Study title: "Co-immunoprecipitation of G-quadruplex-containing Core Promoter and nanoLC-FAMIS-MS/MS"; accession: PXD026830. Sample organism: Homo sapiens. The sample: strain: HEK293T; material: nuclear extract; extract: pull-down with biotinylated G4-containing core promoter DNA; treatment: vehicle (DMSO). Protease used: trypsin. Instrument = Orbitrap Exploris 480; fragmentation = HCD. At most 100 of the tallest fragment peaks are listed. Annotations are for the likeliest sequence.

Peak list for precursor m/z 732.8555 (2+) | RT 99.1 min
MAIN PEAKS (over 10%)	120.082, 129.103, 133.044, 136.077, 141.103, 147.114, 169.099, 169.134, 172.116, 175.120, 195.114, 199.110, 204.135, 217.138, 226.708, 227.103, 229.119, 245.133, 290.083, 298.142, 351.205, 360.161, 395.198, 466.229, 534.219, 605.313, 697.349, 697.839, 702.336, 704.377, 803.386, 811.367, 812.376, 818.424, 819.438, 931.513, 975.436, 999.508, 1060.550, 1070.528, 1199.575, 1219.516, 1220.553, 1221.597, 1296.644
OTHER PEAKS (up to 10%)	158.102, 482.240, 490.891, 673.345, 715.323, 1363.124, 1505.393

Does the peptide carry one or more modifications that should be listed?
Yes: carbamidomethylation on C3.

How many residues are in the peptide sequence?
Number of residues: 12.

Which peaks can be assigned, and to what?
133.04: immonium C(cam)
175.12: y(1)
217.14: a(2)
245.13: b(2)
360.16: internal VME
605.31: y(5)
704.38: y(6)
818.42: y(7)
931.51: y(8)
1060.55: y(9)

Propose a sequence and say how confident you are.
LMC[Carbamidomethyl]EINVMEAVR, 99%

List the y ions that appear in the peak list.
y1, y5, y6, y7, y8 and y9.

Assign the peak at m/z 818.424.
The ion at m/z 818.424 is y(7), corresponding to the last 7 residues (NVMEAVR), charge 1+.

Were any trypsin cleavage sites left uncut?
No missed cleavages.